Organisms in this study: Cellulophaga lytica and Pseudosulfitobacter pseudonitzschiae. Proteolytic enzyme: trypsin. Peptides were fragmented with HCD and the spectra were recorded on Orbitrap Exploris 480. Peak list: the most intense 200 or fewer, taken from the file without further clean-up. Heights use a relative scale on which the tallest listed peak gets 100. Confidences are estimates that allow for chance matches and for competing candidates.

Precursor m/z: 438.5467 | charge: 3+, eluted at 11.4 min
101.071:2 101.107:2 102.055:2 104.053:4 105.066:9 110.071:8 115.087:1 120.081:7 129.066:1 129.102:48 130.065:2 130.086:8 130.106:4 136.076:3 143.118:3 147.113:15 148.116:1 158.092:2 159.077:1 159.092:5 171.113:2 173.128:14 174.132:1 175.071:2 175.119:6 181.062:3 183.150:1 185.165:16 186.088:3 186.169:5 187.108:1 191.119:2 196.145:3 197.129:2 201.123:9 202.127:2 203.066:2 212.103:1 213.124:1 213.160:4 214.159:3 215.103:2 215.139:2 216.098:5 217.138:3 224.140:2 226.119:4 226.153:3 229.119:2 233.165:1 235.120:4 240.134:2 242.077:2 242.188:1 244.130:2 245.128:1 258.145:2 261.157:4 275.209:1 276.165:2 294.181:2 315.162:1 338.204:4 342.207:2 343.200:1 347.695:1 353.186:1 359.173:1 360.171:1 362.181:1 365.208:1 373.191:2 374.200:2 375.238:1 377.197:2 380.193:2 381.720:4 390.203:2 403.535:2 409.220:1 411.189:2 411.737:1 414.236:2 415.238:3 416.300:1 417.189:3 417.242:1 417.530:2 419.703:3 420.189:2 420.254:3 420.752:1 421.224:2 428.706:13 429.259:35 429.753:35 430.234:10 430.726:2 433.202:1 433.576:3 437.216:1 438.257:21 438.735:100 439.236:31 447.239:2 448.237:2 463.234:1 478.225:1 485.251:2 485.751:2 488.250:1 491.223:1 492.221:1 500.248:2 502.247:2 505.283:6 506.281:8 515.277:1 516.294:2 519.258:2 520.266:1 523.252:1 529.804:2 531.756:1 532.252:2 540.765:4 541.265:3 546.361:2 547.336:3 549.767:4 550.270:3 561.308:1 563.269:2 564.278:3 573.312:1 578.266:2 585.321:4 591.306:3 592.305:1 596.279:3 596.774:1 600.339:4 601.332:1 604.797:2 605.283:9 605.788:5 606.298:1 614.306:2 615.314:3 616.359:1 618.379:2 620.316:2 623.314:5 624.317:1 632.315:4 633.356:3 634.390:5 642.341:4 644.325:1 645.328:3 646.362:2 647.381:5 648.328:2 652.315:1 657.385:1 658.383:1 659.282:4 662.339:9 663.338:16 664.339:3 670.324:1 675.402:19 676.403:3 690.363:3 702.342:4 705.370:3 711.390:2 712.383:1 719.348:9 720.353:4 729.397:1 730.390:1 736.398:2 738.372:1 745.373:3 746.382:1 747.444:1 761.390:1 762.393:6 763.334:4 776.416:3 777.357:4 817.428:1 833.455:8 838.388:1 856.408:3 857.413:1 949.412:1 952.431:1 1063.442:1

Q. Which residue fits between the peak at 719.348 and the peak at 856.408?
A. Difference 137.060, in line with histidine (H) (residue mass 137.059).

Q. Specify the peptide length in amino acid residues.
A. 11 residues.

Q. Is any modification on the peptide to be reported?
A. Negative.

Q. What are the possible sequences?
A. SQEIHSGQWNK
Certainty: 0.99

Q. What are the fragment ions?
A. 129.10 = y1-H2O; 147.11 = y1; 428.71 = y7^2+; 605.28 = y10-NH3^2+; 719.35 = y6; 110.07 = H immonium; 130.09 = y1-NH3; 605.79 = y10-NH3^2+ isotope; 216.10 = b2; 159.09 = W immonium; 130.11 = y1-H2O isotope; 540.77 = y9-H2O^2+; 261.16 = y2; 720.35 = y6 isotope; 632.32 = y5; 549.77 = y9^2+; 856.41 = y7; 541.27 = y9-H2O^2+ isotope; 419.70 = y7-H2O^2+; 550.27 = y9^2+ isotope; 447.24 = y3; 102.06 = E immonium; 244.13 = y2-NH3; 578.27 = b5-NH3; 101.07 = Q immonium; 420.19 = y7-NH3^2+; 485.25 = y8^2+; 485.75 = y8^2+ isotope; 604.80 = y10-H2O^2+; 101.11 = K immonium; 148.12 = y1 isotope; 360.17 = y6^2+; 857.41 = y7 isotope; 838.39 = y7-H2O